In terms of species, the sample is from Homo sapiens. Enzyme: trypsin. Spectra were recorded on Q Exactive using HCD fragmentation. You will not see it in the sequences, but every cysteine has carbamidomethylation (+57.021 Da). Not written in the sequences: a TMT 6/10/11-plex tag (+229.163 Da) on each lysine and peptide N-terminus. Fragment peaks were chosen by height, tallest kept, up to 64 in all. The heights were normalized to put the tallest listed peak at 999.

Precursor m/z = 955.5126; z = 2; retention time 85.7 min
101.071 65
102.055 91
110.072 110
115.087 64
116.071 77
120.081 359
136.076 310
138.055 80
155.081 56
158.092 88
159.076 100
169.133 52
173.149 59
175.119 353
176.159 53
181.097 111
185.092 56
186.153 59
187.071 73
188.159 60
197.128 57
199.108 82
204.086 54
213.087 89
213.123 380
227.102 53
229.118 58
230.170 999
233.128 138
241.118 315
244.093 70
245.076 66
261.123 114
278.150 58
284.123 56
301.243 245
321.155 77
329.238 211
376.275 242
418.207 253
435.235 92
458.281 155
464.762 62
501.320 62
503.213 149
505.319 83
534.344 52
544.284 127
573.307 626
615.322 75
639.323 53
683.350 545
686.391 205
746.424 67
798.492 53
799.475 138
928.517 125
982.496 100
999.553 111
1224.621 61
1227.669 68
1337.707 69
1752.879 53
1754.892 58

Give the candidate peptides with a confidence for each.
1. VEDIIEAIN[Deamidated]TFPYR (near certain)

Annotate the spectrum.
mz,ion
102.055,imm(E)
120.081,imm(F)
136.076,imm(Y)
158.092,y1-NH3
175.119,y1
229.118,internal DI
230.170,tag ion
233.128,internal PY-CO
245.076,internal ED
261.123,internal PY
301.243,a1
321.155,y2-NH3
329.238,b1
418.207,y3-NH3
435.235,y3
458.281,b2
573.307,b3
683.350,y5
686.391,b4
799.475,b5
928.517,b6
982.496,y8
999.553,b7
1224.621,y10
1227.669,b9
1337.707,y11

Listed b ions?
b1, b2, b3, b4, b5, b6, b7 and b9.

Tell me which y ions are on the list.
y1, y3, y5, y8, y10 and y11.